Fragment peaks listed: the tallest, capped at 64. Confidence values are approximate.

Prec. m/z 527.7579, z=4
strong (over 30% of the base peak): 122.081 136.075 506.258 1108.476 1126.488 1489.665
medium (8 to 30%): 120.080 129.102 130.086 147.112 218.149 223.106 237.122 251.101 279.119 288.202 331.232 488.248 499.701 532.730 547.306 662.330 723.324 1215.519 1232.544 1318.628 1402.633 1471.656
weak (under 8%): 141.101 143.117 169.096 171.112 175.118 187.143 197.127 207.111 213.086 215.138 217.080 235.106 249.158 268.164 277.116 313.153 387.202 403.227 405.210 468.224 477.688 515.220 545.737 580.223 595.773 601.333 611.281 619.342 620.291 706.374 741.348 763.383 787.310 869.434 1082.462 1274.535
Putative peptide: KFETLSYLPDLTDSELAK, carrying a calcium ion in place of two protons (+37.947 Da) at an undetermined site
ID confidence: 0.90
Peak labels: 1126.49 [y10], 1108.48 [y10-H2O], 1489.67 [y13], 136.08 [Imm-Y], 506.26 [b4], 1232.54 [b10], 488.25 [b4-H2O], 1215.52 [b10-NH3], 1402.63 [y12], 129.10 [y1-H2O], 223.11 [internal SY-CO], 120.08 [Imm-F], 147.11 [y1], 547.31 [y5], 662.33 [y6], 1471.66 [y13-H2O], 218.15 [y2], 130.09 [y1-NH3], 331.23 [y3], 251.10 [internal SY], 619.34 [b5], 515.22 [y9++], 620.29 [y11++], 217.08 [internal TD], 405.21 [b3], 706.37 [b6], 215.14 [internal TL], 611.28 [y11-H2O++], 869.43 [b7], 187.14 [internal TL-CO], 601.33 [b5-H2O], 763.38 [y7], 387.20 [b3-H2O], 277.12 [internal FE], 197.13 [internal TL-H2O]

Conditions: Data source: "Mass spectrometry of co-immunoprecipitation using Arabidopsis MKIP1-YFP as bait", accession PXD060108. The sample is from Arabidopsis thaliana. Experimental condition: strain: Col-0; extract: anti-YFP co-immunoprecipitate. Enzyme used for proteolysis: trypsin. Spectrometer: Q Exactive. These are deconvoluted peaks, so an ion of higher charge, the precursor included, can appear at its 1+ m/z.